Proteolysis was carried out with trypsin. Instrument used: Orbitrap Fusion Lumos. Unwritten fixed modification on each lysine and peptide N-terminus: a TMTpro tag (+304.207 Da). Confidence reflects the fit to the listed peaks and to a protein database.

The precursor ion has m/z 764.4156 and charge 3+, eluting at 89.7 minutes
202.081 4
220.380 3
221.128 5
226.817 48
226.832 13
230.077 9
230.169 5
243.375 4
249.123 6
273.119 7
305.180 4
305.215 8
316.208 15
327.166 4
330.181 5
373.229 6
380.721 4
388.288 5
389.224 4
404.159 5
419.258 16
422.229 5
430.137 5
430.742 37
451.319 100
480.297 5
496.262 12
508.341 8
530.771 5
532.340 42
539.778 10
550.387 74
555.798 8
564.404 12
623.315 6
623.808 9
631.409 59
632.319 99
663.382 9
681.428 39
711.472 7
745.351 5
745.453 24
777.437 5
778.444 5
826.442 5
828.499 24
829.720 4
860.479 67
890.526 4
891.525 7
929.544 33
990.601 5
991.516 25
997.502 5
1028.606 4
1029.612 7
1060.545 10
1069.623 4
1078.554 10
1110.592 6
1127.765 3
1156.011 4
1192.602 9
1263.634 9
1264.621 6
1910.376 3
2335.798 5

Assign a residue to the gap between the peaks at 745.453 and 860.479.
The gap equals 115.026 and corresponds to aspartate (D), which has a residue mass of 115.027.

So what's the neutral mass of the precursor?
2290.225 Da [(m/z − 1.00728) × 3].

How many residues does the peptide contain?
15 residues long.

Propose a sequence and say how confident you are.
NLVNDMSNAVTFMVK
P(correct): 99%

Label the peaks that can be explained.
202.08: internal-SN; 221.13: internal-TF-28; 230.08: internal-ND; 249.12: internal-TF; 273.12: internal-SNA; 305.22: intact tag; 404.16: internal-MSNA; 419.26: b1; 451.32: y1; 532.34: b2; 550.39: y2; 631.41: b3; 681.43: y3; 745.45: b4; 828.50: y4; 860.48: b5; 929.54: y5; 991.52: b6; 1028.61: y6; 1060.55: b7-18; 1078.55: b7; 1192.60: b8; 1263.63: b9

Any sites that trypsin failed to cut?
No missed cleavages.

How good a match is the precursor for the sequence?
The computed m/z is 764.4176; the error is therefore -2.7 ppm.